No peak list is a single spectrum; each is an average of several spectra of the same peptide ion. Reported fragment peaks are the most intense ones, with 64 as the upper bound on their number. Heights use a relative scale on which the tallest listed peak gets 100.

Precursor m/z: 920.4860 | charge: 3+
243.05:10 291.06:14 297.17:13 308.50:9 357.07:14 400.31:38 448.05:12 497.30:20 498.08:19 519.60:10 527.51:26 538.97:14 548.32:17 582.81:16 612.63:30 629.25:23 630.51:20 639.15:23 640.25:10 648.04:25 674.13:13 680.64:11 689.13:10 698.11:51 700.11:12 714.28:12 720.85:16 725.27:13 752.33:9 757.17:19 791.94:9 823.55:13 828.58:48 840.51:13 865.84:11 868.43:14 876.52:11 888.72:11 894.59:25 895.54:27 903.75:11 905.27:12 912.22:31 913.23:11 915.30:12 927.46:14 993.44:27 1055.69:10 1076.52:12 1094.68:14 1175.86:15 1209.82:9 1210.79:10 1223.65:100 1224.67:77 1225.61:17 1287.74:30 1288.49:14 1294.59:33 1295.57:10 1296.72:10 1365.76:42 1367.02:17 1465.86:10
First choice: PVTQTPQAAVTSNVAAPAQVAQTQPQR (99%)
Molecular formula: C117H195N37O40
Theoretical neutral mass: 2758.4362 Da
From protein: Chromosomal replication initiator protein DnaA (dnaA, P03004)
Matched peaks: 1223.65 [y11] | 1224.67 [y11+i] | 698.11 [b14²⁺] | 828.58 [y7] | 1365.76 [y13] | 400.31 [y3] | 1294.59 [y12] | 612.63 [y11²⁺] | 894.59 [b9] | 629.25 [y5] | 757.17 [y6] | 927.46 [y8] | 1094.68 [b11] | 823.55 [b8] | 1076.52 [b11-H2O] | 876.52 [b9-H2O] | 689.13 [b14-H2O²⁺] | 1465.86 [b15] | 1055.69 [y9] | 752.33 [b7]

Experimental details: This sample is of Escherichia coli origin. Peptides were fragmented with HCD. Fragments were measured at unit resolution, so match them within 0.5 m/z.